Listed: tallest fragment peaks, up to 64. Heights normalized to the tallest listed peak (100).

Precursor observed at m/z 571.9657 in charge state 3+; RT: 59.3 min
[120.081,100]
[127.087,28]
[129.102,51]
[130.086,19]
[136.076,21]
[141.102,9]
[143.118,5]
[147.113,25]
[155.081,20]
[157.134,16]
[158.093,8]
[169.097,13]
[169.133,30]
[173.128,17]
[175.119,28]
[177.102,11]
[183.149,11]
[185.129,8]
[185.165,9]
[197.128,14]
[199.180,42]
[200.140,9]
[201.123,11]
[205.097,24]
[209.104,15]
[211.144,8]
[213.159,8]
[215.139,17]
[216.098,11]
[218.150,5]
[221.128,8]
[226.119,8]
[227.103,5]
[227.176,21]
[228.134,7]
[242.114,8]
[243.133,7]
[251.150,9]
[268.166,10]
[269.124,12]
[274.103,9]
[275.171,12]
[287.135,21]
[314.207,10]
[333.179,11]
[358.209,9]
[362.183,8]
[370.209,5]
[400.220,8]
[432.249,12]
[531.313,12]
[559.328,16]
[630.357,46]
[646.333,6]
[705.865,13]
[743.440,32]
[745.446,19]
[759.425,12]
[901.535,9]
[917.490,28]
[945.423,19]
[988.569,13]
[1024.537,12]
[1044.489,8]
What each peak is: immonium F at 120.08, y1-H2O at 129.10, y1 at 147.11, b2 at 205.10, y1-NH3 at 130.09, y14²⁺ at 705.87, y3 at 275.17, y10 at 1024.54, a2 at 177.10, y2-NH3 at 201.12, y2-H2O at 200.14, internal GDT at 274.10, internal VGA at 228.13, y2 at 218.15
Shortlist:
1) FGVGDTIDAHVVEVGAK [0.90]
PTMs: none
Monoisotopic mass: 1712.8733 Da
Backbone bonds with an ion: 6 of 16
Protein match: Ribosomal protein S1 family protein (MXAN_3559, Q1D6H1)
Location: 118-134
Protein's organism: Myxococcus xanthus
Order taken from the database: F1-G2, G4-I7, D8-V14
Further peaks fit a co-eluting peptide: LLSAIDAELAK (2+, m/z 572.33): b2 at 227.18, b3 at 314.21, y5 at 531.31, y7 at 759.43, y9 at 917.49

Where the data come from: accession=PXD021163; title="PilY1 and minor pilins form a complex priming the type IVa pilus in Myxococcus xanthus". Sample source (organism): Myxococcus xanthus DK 1622. The proteins were cleaved with trypsin. The experiment used Q Exactive as its mass spectrometer.